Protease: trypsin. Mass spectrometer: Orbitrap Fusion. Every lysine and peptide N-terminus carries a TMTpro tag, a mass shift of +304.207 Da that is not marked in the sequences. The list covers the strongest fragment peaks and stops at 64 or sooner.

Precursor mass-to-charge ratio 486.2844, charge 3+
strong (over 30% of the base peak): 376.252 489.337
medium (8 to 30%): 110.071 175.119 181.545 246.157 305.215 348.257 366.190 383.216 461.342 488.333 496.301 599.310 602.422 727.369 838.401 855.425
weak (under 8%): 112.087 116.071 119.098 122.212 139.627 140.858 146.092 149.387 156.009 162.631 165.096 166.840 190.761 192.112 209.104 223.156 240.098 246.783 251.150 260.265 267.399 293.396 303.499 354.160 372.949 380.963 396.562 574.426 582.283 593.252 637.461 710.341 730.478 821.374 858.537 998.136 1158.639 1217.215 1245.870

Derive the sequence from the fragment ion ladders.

Precursor: m/z 486.2844; charge: 3+; neutral mass: 1455.831 Da.

y ladder (C-terminus first), start = water + proton (19.018):
y1 175.119: +156.101 = R
y2 246.157: +71.038 = A
y3 383.216: +137.059 = H
y4 496.301: +113.085 = L/I
y5 599.310: +103.009 = C
y6 727.369: +128.059 = Q
y7 855.425: +128.056 = Q
Last y -> MH+ (whole peptide): 601.41 = residues not identified by this step

b ladder as read from the N-terminus, with a proton (1.007) as the base:
b1 376.252: +375.245 = A with the terminal +304.21
b2 489.337: +113.085 = L/I
b3 602.422: +113.085 = L/I
b4 730.478: +128.056 = Q
b5 858.537: +128.059 = Q

Calculated mass 1455.830 Da; matched peptide ALLQQCLHAR. These steps cannot tell L from I.

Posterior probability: 0.99
Assignments:
175.119	y1+
246.157	y2+
383.216	y3+
192.112	y3++
496.301	y4+
599.310	y5+
727.369	y6+
855.425	y7+
376.252	b1+
489.337	b2+
602.422	b3+
730.478	b4+
858.537	b5+
366.190	y3-NH3+
582.283	y5-NH3+
710.341	y6-NH3+
838.401	y7-NH3+
348.257	a1+
461.342	a2+
574.426	a3+
209.104	HA internal
223.156	LH-CO internal
251.150	LH internal
354.160	CLH internal
110.071	immonium H
112.087	immonium R-NH3
305.215	intact tag